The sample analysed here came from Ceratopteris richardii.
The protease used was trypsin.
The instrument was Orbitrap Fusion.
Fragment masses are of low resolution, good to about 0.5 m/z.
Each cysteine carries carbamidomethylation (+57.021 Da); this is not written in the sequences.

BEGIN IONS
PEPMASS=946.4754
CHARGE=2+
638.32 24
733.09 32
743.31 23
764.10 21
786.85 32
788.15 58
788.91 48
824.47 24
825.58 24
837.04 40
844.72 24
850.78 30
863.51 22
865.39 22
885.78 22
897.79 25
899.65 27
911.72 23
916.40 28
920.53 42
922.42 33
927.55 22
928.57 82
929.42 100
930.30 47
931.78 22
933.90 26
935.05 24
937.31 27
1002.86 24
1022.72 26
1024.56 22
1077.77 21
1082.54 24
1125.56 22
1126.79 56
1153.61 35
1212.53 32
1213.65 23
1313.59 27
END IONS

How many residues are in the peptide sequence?
17 residues.

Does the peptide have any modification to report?
No.

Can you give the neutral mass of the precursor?
Computed: 1890.936 Da. Method: (m/z − 1.00728) × 2.

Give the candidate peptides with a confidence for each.
GYVTGTTSTSLWTVYQK
Reliability: 0.99
Runners-up: none close

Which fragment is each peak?
638.32 is y5, 786.85 is y14²⁺, 824.47 is y6, 1024.56 is y8, 1125.56 is y9, 1212.53 is y10, 1213.65 is y10 isotope, 1313.59 is y11